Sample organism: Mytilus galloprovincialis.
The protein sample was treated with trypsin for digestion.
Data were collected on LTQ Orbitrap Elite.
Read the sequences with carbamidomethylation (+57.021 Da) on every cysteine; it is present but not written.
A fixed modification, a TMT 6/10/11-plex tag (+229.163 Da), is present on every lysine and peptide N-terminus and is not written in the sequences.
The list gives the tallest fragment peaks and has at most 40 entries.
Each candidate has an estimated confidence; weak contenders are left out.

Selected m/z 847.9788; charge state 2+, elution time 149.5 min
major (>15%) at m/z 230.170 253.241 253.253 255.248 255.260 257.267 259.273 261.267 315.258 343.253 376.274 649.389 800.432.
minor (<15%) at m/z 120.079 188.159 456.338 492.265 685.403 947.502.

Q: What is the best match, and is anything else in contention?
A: ILNDDFVCIK, 99%

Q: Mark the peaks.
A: 376.274 y1 | 649.389 y3 | 343.253 b1 | 456.338 b2 | 685.403 b4 | 800.432 b5 | 947.502 b6 | 315.258 a1 | 120.079 immonium F | 230.170 intact tag

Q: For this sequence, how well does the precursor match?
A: Error -2.8 ppm vs. calculated m/z 847.9812.

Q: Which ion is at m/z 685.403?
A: The ion at m/z 685.403 is b4, corresponding to the first 4 residues (ILND), charge 1+.